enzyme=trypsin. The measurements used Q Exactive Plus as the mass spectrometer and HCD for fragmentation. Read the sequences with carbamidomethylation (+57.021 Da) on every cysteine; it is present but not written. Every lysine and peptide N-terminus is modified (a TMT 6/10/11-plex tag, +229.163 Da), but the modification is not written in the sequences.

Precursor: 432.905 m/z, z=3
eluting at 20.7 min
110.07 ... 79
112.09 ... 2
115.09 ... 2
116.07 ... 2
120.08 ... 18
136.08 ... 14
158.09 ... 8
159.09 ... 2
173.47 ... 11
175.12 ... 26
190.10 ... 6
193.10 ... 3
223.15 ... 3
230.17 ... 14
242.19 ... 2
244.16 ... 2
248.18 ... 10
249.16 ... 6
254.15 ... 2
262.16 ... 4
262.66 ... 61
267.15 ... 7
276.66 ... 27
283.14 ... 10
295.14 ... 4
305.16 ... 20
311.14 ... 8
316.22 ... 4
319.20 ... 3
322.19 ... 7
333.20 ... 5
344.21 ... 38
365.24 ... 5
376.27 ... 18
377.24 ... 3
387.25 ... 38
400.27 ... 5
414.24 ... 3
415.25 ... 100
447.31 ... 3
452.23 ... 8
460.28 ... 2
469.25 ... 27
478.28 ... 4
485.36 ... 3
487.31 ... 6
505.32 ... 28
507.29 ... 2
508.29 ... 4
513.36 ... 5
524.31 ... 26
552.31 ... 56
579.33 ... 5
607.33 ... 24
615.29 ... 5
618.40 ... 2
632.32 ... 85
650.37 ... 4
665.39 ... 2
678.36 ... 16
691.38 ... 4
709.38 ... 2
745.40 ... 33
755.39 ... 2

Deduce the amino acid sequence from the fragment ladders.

Converting the precursor at m/z 432.905 (3+) to neutral mass gives 1295.693 Da.

From a start of water plus a proton (19.018), the y ions read from the C-terminal end:
y1 175.12: +156.10 = R
y2 322.19: +147.07 = F
y3 469.25: +147.06 = F
y4 632.32: +163.07 = Y
y5 745.40: +113.08 = L/I
Final y -> MH+: 551.30 = a gap, left open

b series, read from the N-terminus, starting from a proton (1.007):
b1 344.21: +343.20 = N with the terminal +229.16
b2 415.25: +71.04 = A
b3 552.31: +137.06 = H
b4 665.39: +113.08 = L/I

NAHIYFFR is the matched peptide, and its calculated mass is 1295.698 Da. The masses do not tell L from I, so that choice is not read from the ladders.

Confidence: almost certain, 99%
What each peak is: 110.07 is Imm-H; 112.09 is Imm-R-NH3; 120.08 is Imm-F; 136.08 is Imm-Y; 158.09 is y1-NH3; 175.12 is y1; 230.17 is cleaved tag; 267.15 is FF-CO internal; 276.66 is b3^2+; 283.14 is YF-CO internal; 295.14 is FF internal; 305.16 is y2-NH3; 311.14 is YF internal; 316.22 is a1; 322.19 is y2; 333.20 is b4^2+; 344.21 is b1; 387.25 is a2; 415.25 is b2; 452.23 is y3-NH3; 469.25 is y3; 524.31 is a3; 552.31 is b3; 615.29 is y4-NH3; 632.32 is y4; 665.39 is b4; 745.40 is y5